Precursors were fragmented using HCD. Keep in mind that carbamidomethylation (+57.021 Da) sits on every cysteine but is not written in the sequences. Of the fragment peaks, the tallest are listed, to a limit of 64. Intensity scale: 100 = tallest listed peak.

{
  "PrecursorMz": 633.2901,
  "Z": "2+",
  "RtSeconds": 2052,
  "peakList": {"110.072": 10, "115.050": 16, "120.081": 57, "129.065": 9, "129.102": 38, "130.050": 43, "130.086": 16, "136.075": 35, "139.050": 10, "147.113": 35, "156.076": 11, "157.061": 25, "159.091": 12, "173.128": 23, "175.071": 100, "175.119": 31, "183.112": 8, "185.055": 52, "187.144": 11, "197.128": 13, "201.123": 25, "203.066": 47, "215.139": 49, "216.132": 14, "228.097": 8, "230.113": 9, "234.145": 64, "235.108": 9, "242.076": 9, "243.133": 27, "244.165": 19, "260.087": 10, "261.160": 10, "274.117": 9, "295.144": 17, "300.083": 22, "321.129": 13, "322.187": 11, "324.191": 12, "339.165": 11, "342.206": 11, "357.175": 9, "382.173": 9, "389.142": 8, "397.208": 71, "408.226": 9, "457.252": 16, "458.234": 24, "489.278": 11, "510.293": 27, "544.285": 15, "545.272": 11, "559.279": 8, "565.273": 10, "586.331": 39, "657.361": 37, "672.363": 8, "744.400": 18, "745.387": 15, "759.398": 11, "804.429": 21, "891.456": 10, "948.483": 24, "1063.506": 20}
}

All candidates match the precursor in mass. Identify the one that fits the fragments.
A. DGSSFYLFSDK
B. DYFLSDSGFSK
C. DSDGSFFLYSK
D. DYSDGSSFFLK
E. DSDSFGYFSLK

C
Matched b and y fragment ions: 2 for A, 2 for B, 10 for C, 1 for D and 5 for E.

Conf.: 99%
Annotated peaks:
120.081: immonium F
129.102: y(1)-H2O
130.086: y(1)-NH3
136.075: immonium Y
147.113: y(1)
175.071: a(2)
185.055: b(2)-H2O
203.066: b(2)
216.132: y(2)-H2O
234.145: y(2)
235.108: internal-SF
242.076: internal-SDG-H2O
260.087: internal-SDG
261.160: internal-FL
295.144: internal-FF
300.083: b(3)-H2O
382.173: internal-SFF
397.208: y(3)
408.226: internal-FFL
510.293: y(4)
657.361: y(5)
804.429: y(6)
891.456: y(7)
948.483: y(8)
1063.506: y(9)